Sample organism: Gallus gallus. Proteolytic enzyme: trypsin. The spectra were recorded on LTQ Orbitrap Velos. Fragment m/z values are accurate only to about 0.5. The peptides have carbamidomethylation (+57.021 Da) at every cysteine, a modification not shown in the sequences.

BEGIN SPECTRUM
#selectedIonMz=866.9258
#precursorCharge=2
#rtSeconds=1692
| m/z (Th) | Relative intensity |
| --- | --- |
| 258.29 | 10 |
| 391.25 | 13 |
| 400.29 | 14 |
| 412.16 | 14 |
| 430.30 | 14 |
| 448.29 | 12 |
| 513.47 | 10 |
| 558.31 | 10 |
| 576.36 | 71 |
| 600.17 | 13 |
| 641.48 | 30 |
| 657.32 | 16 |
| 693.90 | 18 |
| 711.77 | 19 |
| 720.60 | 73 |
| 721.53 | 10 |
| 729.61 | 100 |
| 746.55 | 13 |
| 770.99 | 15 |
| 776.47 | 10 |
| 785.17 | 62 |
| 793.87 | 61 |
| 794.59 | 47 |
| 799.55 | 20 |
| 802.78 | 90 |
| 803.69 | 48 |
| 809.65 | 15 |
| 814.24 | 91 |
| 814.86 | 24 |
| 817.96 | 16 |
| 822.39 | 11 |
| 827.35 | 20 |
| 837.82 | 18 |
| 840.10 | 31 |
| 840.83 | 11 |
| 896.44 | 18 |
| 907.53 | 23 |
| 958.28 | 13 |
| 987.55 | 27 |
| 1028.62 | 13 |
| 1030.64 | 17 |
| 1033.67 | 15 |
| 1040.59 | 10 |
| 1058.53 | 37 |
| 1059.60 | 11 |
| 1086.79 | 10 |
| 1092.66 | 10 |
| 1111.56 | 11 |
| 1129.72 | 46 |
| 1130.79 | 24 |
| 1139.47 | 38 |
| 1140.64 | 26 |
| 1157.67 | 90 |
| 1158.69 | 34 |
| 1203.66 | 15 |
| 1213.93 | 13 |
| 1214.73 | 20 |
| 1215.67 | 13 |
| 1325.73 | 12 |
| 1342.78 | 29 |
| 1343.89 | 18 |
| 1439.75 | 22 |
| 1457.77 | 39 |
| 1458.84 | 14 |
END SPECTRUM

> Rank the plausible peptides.
ENRIQWCAVGKDEK
Estimated confidence: 0.99
Runners-up: none

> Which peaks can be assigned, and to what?
258.29 y2-H2O; 391.25 y3; 400.29 b3; 513.47 b4; 558.31 y5-H2O; 576.36 y5; 641.48 b5; 729.61 b12++; 746.55 y7; 799.55 a6; 802.78 y13++; 827.35 b6; 987.55 b7; 1040.59 b8-H2O; 1058.53 b8; 1059.60 b8 isotope; 1092.66 y9; 1157.67 b9; 1158.69 b9 isotope; 1203.66 y10-NH3; 1214.73 b10; 1215.67 b10 isotope; 1325.73 b11-NH3; 1342.78 b11; 1343.89 b11 isotope; 1439.75 b12-H2O; 1457.77 b12; 1458.84 b12 isotope